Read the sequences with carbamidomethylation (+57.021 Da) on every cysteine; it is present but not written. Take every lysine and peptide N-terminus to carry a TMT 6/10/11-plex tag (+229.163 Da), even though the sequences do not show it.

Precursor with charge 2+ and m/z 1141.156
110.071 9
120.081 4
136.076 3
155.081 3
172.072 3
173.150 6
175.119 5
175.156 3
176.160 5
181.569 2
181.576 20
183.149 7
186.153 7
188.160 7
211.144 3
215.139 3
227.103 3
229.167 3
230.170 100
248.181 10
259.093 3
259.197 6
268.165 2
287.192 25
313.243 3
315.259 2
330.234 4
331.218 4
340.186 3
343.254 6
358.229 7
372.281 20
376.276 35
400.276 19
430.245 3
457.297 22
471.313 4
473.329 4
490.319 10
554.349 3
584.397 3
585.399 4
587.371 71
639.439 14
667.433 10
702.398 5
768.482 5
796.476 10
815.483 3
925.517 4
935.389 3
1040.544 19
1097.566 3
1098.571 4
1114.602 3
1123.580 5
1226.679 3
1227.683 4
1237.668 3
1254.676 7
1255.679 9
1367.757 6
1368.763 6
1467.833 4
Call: GLGPIEEDTILVIDPNK
Estimated probability: 99%
Chemical formula: C97[13C]8H175N21[15N]2O32 | Intensity explained: 75% | Measured neutral mass: 2280.297 Da | Order not shown by the fragments: T9-I10
Peak identities: 230.17 whole tag | 587.37 y3 | 376.28 y1 | 287.19 b1 | 457.30 b3 | 372.28 a2 | 1040.54 b8 | 400.28 b2 | 639.44 a5 | 490.32 y2 | 667.43 b5 | 796.48 b6 | 1255.68 b10 isotope | 1254.68 b10 | 183.15 int PI-28 | 259.20 a1 | 1368.76 b11 isotope | 1367.76 b11 | 1123.58 b9-18 | 768.48 a6 | 702.40 y4 | 1227.68 a10 isotope | 1467.83 y11-18 | 925.52 b7 | 155.08 int GP | 1226.68 a10 | 554.35 b4 | 215.14 int TI | 211.14 int PI | 259.09 int EE | 815.48 y5 | 340.19 int PIE | 268.17 int LGP

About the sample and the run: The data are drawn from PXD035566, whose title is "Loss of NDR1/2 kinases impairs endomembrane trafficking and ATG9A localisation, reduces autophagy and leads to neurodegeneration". The sample was obtained from Mus musculus. The study asks how loss of the kinases NDR1 and NDR2 in neurons affects brain proteostasis, endocytosis and autophagy. Hippocampi from five neuron-specific Ndr1/2 double knockout mice and five control littermates at postnatal day 20 were TMT 10-plex labelled and analysed for total proteome and phosphoproteome. Only two runs are deposited: one high-pH fraction of the total proteome acquired with two fragmentation methods. Sample conditions: strain: C57BL/6J background; material: hippocampus; time: postnatal day 20; extract: total proteome (phospho-enrichment flow-through), high-pH reversed-phase fraction; tmt mix: 5 control and 5 Ndr1/2 double knockout hippocampi; fraction: high-pH fraction 4. Digestion of the proteins employed trypsin. Instrument: Orbitrap Eclipse (fragmentation by HCD).